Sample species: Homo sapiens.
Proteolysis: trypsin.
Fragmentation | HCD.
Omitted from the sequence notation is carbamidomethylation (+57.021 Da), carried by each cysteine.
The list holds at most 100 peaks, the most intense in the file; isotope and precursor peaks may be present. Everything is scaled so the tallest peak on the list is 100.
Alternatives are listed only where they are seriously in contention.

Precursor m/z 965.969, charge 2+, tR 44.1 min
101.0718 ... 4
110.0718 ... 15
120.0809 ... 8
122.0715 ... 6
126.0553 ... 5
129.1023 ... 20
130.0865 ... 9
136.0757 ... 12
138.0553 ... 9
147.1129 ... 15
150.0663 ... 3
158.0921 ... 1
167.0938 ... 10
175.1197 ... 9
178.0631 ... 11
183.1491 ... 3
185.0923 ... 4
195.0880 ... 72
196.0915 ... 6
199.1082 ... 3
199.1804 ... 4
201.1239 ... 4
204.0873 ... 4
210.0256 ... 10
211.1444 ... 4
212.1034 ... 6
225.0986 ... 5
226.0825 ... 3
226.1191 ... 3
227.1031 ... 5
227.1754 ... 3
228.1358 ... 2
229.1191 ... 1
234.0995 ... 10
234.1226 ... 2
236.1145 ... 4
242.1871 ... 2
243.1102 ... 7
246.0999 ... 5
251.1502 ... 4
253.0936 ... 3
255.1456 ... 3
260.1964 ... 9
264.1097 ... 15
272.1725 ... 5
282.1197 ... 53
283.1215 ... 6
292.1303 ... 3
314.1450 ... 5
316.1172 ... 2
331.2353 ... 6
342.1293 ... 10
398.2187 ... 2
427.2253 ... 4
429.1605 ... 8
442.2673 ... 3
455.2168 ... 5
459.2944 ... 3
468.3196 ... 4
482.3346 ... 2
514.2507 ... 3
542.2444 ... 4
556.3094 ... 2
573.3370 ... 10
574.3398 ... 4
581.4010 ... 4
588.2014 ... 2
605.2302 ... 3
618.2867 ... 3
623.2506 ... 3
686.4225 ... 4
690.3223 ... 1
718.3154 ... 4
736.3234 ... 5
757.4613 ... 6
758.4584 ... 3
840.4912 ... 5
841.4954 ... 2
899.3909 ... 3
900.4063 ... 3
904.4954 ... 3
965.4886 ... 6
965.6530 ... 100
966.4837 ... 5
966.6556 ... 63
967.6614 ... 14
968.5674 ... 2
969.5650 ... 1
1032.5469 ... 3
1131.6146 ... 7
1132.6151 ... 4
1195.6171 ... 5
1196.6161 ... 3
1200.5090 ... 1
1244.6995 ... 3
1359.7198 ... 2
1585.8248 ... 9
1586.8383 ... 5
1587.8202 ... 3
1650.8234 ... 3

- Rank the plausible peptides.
  GHSPEDIYQM[Oxidation]ALNQALK (very high, 99%)

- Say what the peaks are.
  101.0718,imm(Q)
110.0718,imm(H)
129.1023,y1-H2O
130.0865,y1-NH3
136.0757,imm(Y)
147.1129,y1
167.0938,a2
185.0923,SP internal
195.0880,b2
196.0915,b2 isotope
199.1082,PE-CO internal
201.1239,DI-CO internal
225.0986,HS internal
227.1031,PE internal
228.1358,LN internal
229.1191,DI internal
242.1871,y2-H2O
243.1102,NQ internal
260.1964,y2
264.1097,b3-H2O
282.1197,b3
283.1215,b3 isotope
292.1303,YQ internal
314.1450,NQA internal
331.2353,y3
342.1293,PED internal
429.1605,SPED internal
442.2673,y4-NH3
455.2168,PEDI internal
459.2944,y4
556.3094,y5-NH3
573.3370,y5
574.3398,y5 isotope
605.2302,b6-H2O
623.2506,b6
686.4225,y6
718.3154,b7-H2O
736.3234,b7
757.4613,y7
758.4584,y7 isotope
840.4912,y8-CH4SO
841.4954,y8-CH4SO isotope
899.3909,b8
904.4954,y8
1032.5469,y9
1131.6146,y10-CH4SO
1132.6151,y10-CH4SO isotope
1195.6171,y10
1196.6161,y10 isotope
1244.6995,y11-CH4SO
1359.7198,y12-CH4SO
1585.8248,y14-CH4SO
1586.8383,y14-CH4SO isotope

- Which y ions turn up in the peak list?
  y1, y2, y3, y4, y5, y6, y7, y8, y9 and y10.

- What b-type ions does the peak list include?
  b2, b3, b6, b7 and b8.

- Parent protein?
  L-amino-acid oxidase (IL4I1, Q96RQ9), residues 176 to 192.

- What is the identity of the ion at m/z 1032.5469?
  Assignment for m/z 1032.5469: y9, i.e. the last 9 residues (QMALNQALK), charge 1+.